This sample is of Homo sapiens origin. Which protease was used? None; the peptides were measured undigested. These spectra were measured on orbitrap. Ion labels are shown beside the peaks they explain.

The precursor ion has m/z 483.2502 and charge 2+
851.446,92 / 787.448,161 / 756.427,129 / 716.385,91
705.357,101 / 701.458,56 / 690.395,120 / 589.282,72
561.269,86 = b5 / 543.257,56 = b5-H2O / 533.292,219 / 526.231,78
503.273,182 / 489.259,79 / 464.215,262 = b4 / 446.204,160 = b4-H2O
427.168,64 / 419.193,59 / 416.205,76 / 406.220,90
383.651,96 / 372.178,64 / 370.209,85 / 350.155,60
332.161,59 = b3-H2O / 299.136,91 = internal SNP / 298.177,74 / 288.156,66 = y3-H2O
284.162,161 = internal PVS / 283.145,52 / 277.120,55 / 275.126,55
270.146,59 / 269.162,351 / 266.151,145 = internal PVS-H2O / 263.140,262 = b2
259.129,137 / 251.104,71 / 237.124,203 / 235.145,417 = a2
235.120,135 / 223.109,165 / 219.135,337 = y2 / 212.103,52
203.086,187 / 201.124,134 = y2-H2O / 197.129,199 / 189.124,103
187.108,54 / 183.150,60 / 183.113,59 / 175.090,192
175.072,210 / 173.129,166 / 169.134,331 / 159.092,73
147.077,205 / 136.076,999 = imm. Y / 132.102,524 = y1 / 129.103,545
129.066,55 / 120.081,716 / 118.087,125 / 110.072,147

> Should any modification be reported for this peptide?
Modifications to report: none.

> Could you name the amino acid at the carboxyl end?
Leucine or isoleucine (L/I)

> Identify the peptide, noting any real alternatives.
VYSNPVSSL
Conf.: 0.99
Could also be: none close

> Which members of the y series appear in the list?
y1 and y2.

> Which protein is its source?
Myocyte-specific enhancer factor 2C (MEF2C, Q06413), residues 156 to 164.

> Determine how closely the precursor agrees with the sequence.
Computed m/z 483.2506, giving -0.7 ppm error.

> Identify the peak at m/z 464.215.
The signal at m/z 464.215 corresponds to b4, namely the first 4 residues (VYSN), charge 1+.